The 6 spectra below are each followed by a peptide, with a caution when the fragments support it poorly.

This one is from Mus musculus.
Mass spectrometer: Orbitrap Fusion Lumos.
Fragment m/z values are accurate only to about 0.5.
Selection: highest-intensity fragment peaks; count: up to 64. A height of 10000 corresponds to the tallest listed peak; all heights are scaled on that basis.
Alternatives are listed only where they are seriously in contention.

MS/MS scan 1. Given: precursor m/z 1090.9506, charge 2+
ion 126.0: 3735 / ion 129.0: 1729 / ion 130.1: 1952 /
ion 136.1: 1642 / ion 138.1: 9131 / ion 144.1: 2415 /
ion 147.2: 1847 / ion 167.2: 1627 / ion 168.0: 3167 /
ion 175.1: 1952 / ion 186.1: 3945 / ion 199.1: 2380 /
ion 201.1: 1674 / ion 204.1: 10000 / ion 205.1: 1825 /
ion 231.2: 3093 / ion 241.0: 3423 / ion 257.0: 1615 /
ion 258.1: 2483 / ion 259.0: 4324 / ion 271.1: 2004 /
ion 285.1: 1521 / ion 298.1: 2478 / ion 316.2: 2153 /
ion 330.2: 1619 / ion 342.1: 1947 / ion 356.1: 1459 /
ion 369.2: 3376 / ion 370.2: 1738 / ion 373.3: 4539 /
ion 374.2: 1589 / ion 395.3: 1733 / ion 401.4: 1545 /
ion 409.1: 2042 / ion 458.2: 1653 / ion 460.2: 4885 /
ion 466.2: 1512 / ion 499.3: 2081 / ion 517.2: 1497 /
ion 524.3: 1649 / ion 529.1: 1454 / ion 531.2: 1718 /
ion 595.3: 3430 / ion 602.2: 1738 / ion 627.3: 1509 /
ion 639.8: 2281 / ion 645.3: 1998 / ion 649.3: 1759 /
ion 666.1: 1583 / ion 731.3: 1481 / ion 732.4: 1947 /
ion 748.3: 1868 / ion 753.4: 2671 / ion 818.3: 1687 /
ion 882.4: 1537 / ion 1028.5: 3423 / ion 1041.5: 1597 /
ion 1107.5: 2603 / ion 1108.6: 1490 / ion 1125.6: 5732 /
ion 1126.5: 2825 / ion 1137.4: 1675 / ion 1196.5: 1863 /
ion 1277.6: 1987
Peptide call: no reliable match

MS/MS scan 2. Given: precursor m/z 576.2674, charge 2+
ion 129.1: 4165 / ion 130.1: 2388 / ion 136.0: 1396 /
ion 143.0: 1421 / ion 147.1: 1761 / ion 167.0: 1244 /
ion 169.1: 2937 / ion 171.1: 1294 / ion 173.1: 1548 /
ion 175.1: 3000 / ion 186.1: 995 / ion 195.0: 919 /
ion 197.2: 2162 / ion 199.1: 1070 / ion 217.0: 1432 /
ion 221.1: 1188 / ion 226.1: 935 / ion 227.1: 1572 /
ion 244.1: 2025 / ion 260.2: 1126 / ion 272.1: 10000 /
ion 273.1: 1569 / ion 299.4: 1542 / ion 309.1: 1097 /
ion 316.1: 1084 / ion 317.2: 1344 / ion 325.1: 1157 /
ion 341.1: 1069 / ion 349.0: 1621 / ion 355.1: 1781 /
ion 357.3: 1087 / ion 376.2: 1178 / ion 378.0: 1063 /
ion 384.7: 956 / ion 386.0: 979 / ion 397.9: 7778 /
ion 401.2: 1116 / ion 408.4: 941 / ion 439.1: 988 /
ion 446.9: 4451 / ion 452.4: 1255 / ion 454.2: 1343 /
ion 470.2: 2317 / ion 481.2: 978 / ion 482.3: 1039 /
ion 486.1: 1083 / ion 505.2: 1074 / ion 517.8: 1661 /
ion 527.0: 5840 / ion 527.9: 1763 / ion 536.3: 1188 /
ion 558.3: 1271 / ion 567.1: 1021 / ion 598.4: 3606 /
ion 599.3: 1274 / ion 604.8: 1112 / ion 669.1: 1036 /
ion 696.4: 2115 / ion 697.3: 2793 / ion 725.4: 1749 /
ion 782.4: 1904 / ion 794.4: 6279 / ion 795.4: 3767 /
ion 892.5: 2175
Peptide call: AGMPVKES(ph)PR, probability 99%
Calculated mass: 1150.5206 Da; Precursor error: -0.3 ppm
What each peak is:
b2	129.1
y1	175.1
b3	260.2
y2	272.1
y3-H3PO4	341.1
b4	357.3
y3	439.1
y7++	446.9
y4-H3PO4	470.2
precursor-H3PO4++	527.0
y5-H3PO4	598.4
y5-H3PO4 isotope	599.3
y5	696.4
y6-H3PO4	697.3
b8-H3PO4	782.4
y7-H3PO4	794.4
y6	795.4
y7	892.5

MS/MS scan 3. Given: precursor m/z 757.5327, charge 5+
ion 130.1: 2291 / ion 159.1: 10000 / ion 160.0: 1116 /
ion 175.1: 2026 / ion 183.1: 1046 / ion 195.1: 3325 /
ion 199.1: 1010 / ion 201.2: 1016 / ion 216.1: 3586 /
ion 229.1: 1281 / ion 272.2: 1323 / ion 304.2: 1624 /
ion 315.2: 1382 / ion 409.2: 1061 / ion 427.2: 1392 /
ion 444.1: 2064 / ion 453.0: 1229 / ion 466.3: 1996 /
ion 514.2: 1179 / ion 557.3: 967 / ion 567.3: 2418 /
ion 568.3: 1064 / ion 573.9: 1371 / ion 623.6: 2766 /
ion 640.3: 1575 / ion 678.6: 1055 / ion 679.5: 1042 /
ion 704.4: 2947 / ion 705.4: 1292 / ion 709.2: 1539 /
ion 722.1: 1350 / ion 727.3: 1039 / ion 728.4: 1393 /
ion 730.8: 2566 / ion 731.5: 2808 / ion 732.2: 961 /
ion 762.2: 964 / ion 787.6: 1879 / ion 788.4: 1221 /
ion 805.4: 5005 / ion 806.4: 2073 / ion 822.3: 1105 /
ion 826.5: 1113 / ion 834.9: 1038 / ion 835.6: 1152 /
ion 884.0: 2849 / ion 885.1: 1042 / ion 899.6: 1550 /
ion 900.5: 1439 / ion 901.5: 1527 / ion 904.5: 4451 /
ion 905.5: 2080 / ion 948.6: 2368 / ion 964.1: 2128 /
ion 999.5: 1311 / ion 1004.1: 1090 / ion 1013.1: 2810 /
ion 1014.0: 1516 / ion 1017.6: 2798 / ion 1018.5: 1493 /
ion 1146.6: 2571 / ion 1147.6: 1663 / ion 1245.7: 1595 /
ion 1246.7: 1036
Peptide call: HGS(ph)YDSLASDHSGQEDEEWLSQVEIVTHTGPHR, probability 90%
Calculated mass: 3782.6234 Da; Precursor error: +1.0 ppm
What each peak is:
immonium W	159.1
y1	175.1
b2	195.1
b6-H3PO4++	315.2
y3	409.2
b4-H3PO4	427.2
y4	466.3
b10++	557.3
y5	567.3
y5 isotope	568.3
y10++	573.9
y11++	623.6
b5	640.3
y6	704.4
y6 isotope	705.4
b6-H2O	709.2
b6	727.3
y14++	787.6
y7	805.4
y7 isotope	806.4
b7-H2O	822.3
b15++	826.5
b16-H3PO4++	834.9
b16++	884.0
b17-H3PO4++	899.6
y8	904.5
y8 isotope	905.5
b17++	948.6
b18-H3PO4++	964.1
b18-H2O++	1004.1
b18++	1013.1
y9	1017.6
y9 isotope	1018.5
y10	1146.6
y10 isotope	1147.6
y11	1245.7
y11 isotope	1246.7

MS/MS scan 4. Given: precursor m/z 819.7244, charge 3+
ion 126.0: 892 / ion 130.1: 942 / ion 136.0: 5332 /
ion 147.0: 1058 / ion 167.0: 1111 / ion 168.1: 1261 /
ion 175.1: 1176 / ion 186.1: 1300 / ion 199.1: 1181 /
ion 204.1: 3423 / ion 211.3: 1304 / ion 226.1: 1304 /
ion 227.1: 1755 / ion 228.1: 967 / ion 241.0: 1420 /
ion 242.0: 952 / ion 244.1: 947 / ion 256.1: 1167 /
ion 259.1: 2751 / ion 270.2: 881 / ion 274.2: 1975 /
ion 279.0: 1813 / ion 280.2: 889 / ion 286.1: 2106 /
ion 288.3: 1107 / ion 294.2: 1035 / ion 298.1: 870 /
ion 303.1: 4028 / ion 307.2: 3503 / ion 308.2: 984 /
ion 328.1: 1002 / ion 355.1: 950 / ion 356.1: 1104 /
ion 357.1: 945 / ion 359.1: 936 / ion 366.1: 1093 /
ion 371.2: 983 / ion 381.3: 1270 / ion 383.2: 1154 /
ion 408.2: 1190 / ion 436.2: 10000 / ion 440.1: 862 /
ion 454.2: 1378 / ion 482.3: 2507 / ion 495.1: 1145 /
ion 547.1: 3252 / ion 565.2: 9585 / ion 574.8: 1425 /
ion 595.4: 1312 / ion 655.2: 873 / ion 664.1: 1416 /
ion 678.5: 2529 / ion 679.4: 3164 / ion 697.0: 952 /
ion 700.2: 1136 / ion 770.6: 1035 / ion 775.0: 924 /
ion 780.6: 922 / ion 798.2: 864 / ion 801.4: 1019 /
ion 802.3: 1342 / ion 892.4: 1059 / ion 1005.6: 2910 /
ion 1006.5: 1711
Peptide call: no confident match

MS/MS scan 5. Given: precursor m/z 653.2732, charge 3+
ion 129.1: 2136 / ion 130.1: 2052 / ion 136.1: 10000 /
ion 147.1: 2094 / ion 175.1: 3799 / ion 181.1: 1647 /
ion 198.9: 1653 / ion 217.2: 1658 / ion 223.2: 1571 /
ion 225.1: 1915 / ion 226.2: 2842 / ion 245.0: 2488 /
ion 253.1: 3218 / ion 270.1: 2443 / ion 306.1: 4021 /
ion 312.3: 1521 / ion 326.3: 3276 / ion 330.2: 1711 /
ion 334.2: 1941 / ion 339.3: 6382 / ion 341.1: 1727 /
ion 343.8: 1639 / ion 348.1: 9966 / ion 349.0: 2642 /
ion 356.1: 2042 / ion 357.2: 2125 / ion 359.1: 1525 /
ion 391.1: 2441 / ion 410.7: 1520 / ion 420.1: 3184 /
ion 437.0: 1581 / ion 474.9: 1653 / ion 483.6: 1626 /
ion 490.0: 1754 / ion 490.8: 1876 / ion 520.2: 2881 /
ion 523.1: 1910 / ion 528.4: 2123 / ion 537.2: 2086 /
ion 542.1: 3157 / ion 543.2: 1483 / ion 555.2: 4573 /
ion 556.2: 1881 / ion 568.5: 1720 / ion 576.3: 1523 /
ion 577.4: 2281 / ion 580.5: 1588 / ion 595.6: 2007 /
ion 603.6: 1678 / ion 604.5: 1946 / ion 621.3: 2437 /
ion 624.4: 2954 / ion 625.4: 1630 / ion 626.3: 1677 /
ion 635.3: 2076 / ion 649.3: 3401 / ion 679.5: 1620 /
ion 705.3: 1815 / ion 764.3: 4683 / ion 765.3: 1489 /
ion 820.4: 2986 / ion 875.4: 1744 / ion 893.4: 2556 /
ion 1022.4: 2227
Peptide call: LRPSTS(ph)VDEEDEESER, probability 55%; LRPS(ph)TSVDEEDEESER, probability 20%; LRPST(ph)SVDEEDEESER, probability 20%
What each peak is (top candidate):
y1	175.1
b2	270.1
a3	339.3
y3	391.1
b8-H3PO4++	420.1
y4	520.2
b5	555.2
b5 isotope	556.2
b6-H3PO4	624.4
y5	649.3
b6-NH3	705.3
y6	764.3
y6 isotope	765.3
y7	893.4
y8	1022.4

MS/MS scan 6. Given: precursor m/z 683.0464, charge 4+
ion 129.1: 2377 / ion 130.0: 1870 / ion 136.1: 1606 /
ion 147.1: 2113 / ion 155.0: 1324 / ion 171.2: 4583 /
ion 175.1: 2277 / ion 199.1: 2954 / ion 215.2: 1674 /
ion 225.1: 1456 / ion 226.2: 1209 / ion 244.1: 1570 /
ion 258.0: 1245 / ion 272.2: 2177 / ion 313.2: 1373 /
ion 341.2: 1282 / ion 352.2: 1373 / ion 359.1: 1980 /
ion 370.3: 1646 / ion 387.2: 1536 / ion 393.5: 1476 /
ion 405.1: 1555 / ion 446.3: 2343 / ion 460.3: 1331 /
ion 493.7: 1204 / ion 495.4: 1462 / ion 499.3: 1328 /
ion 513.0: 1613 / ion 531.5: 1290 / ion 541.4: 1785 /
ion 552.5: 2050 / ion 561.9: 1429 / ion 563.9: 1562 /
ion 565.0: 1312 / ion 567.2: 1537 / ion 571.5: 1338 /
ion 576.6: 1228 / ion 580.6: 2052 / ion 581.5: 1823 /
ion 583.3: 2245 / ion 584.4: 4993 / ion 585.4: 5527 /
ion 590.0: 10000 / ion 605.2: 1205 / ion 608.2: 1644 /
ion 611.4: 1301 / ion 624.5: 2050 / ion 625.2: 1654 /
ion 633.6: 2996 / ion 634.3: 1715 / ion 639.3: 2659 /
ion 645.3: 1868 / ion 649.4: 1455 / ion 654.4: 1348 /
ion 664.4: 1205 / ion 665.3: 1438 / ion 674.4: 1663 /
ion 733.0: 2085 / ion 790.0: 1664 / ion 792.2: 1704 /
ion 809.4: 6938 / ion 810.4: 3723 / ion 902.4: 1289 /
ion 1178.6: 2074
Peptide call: VVNGPASPSES(ph)TSEEPGSQPEHSPSR, probability 25%; VVNGPASPSESTS(ph)EEPGSQPEHSPSR, probability 20%; VVNGPASPS(ph)ESTSEEPGSQPEHSPSR, probability 20%; VVNGPASPSEST(ph)SEEPGSQPEHSPSR, probability 15%; another sequence or form, probability 20%
What each peak is (top candidate):
a2	171.2
y1	175.1
b2	199.1
y2-H2O	244.1
b3	313.2
y3-H2O	341.2
b4-H2O	352.2
y3	359.1
b4	370.3
y4	446.3
y10++	541.4
y5	583.3
y11++	590.0
y12++	654.4
y7 or b9	809.4
y11	1178.6